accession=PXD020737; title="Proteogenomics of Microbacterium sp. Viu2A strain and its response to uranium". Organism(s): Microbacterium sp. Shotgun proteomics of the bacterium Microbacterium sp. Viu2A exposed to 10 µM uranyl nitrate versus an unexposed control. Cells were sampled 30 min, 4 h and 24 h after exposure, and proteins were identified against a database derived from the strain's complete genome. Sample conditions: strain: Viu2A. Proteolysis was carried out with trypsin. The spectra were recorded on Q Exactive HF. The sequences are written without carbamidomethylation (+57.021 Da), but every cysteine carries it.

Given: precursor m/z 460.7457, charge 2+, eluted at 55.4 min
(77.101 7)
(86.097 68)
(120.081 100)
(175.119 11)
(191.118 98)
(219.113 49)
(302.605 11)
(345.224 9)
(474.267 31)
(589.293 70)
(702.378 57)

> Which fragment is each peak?
175.119  y1 +R
345.224  y3 +VA
474.267  y4 +E
589.293  y5 +D
702.378  y6 +I
219.113  b2 +AF
191.118  a2
86.097  L/I immonium
120.081  F immonium

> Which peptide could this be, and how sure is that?
AFIDEVAR - very high

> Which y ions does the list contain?
y1, y3, y4, y5 and y6.

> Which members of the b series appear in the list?
b2.

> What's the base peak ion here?
m/z: 120.081 | Ion: F immonium | Description: the immonium ion of phenylalanine